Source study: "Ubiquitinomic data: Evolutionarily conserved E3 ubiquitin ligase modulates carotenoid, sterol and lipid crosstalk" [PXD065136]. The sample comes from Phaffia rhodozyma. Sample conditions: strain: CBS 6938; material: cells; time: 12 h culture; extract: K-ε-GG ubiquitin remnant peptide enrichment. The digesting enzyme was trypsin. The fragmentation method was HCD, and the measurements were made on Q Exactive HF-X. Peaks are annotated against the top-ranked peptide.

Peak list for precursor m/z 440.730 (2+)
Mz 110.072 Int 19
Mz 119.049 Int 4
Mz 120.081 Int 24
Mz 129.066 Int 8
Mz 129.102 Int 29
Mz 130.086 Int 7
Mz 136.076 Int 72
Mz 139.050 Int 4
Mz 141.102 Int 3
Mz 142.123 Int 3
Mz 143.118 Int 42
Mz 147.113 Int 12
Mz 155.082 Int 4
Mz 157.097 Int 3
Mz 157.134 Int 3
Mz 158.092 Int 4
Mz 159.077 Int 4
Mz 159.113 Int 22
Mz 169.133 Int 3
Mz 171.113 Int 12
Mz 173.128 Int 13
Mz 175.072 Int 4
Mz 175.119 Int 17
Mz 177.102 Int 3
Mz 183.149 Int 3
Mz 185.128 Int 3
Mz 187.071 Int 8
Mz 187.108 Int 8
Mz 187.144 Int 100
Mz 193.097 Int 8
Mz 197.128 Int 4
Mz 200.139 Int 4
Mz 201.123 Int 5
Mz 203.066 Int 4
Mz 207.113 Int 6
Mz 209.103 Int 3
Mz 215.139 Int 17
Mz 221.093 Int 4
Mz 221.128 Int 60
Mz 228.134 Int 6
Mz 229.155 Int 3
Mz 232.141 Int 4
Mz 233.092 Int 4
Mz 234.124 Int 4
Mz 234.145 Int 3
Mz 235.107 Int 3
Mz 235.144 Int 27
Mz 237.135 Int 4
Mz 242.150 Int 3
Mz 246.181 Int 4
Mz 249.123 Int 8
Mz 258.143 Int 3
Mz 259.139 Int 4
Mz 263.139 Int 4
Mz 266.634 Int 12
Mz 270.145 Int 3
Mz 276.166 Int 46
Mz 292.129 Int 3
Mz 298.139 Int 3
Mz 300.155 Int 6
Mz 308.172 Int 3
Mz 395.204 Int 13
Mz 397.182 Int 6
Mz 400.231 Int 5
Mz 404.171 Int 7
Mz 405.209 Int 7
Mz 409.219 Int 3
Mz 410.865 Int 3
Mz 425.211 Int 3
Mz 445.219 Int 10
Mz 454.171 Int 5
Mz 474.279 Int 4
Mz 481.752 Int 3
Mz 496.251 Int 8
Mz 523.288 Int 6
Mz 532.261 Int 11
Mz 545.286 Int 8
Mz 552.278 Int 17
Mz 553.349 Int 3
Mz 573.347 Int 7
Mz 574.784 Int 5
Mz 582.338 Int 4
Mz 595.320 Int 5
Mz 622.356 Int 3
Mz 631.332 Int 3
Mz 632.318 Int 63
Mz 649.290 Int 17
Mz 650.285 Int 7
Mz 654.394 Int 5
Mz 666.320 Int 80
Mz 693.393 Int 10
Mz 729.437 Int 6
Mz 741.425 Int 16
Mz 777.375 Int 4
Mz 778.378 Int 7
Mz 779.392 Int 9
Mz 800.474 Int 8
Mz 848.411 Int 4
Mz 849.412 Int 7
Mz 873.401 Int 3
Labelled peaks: 120.081 immonium F, 158.092 y1-NH3, 175.119 y1, 187.144 a2, 197.128 b2-H2O, 215.139 b2, 259.139 y2-NH3, 276.166 y2, 405.209 y3, 552.278 y4, 649.290 y5-NH3, 666.320 y5
Suggested sequence: TLNFETR, 0.99
Modifications: none | Molecular formula: C38H61N11O13 | Matched intensity: 31% | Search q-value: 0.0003 | Measured neutral mass: 879.445 Da